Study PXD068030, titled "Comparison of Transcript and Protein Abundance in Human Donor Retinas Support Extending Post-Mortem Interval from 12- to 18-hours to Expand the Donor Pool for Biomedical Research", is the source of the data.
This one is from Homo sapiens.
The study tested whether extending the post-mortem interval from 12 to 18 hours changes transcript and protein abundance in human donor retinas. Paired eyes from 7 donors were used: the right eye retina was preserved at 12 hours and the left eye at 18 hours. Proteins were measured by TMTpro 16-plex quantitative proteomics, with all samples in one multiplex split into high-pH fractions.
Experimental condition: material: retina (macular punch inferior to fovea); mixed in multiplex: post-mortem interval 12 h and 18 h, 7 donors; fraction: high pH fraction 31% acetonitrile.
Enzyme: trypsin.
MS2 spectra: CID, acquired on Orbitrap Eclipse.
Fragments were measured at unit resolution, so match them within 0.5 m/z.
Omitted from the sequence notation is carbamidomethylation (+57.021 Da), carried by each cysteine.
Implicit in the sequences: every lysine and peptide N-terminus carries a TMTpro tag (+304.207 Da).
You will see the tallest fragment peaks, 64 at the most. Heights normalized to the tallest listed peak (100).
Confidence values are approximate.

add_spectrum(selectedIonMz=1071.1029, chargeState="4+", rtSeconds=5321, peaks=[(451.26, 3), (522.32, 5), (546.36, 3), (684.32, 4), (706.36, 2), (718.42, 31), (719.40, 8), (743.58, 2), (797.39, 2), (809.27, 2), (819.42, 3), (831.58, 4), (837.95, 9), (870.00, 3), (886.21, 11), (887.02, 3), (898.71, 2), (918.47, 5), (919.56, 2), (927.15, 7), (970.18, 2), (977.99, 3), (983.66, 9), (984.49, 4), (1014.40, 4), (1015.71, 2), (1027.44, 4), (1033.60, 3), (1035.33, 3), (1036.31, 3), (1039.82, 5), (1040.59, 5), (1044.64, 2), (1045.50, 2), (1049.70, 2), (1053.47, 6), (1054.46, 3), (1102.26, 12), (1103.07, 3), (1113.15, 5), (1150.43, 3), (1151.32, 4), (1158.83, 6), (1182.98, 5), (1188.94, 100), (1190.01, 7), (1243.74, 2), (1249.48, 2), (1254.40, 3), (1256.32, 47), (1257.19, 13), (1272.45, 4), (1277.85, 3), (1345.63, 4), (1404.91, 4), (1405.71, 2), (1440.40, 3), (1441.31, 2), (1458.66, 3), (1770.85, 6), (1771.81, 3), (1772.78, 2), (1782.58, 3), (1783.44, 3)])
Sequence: STNVIVDSGGFDELGGLLKPTVASQNQNLPVAK - 99%
Theoretical neutral mass: 4280.3838 Da
Precursor error: -0.3 ppm
Share of listed intensity explained: 45%
Bond coverage: 17 of 32
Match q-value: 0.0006
Protein: Phosphatidylinositol-binding clathrin assembly protein (PICALM, Q13492)
Location: 497-529
Measured neutral mass: 4280.382 Da
Order not shown by the fragments: S1-V4, S8-L14, T21-V22, S24-N28, P30-V31
Peak assignments: 451.26 y1+; 522.32 y2+; 706.36 b4+; 718.42 y4+; 719.40 y4+ isotope; 819.42 b5+; 831.58 y5+; 837.95 y13++; 886.21 y14++ or y20+++; 918.47 b6+; 919.56 b6+ isotope; 927.15 b16++; 983.66 b17++; 1033.60 b7+; 1102.26 y15++; 1158.83 y16++; 1243.74 y18++; 1256.32 b19++; 1272.45 y19++; 1404.91 b22++; 1440.40 b23++; 1770.85 y14+; 1771.81 y14+ isotope; 1782.58 b29++